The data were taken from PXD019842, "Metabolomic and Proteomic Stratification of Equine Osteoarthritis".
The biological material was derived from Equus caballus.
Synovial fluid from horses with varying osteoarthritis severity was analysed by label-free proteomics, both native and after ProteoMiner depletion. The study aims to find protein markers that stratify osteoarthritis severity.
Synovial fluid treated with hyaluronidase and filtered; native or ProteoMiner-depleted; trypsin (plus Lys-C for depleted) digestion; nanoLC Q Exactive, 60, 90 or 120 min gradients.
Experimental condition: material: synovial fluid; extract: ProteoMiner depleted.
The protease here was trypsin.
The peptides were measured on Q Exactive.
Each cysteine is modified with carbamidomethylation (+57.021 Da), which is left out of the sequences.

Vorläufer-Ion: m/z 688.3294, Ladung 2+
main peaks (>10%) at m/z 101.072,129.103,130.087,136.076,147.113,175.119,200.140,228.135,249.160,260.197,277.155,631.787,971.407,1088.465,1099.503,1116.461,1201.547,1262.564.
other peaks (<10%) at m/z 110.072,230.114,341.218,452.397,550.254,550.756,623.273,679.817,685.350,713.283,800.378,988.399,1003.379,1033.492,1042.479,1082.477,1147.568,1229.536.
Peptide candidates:
#1 IYGNQDTSSQLK and a sodium ion in place of a proton (+21.982 Da), position not fixed by the fragments (probable)
Labelled peaks: 101.072 = immonium Q, 129.103 = y1-18, 130.087 = y1-17, 136.076 = immonium Y, 147.113 = y1, 249.160 = a2, 260.197 = y2, 277.155 = b2, 550.254 = y10(2+), 550.756 = y10(2+) isotope, 623.273 = y11-17(2+), 631.787 = y11(2+), 679.817 = p-17(2+), 713.283 = b6, 800.378 = y7, 988.399 = b9, 1042.479 = y9, 1082.477 = y10-17, 1088.465 = a10, 1099.503 = y10, 1116.461 = b10, 1201.547 = a11, 1229.536 = b11, 1262.564 = y11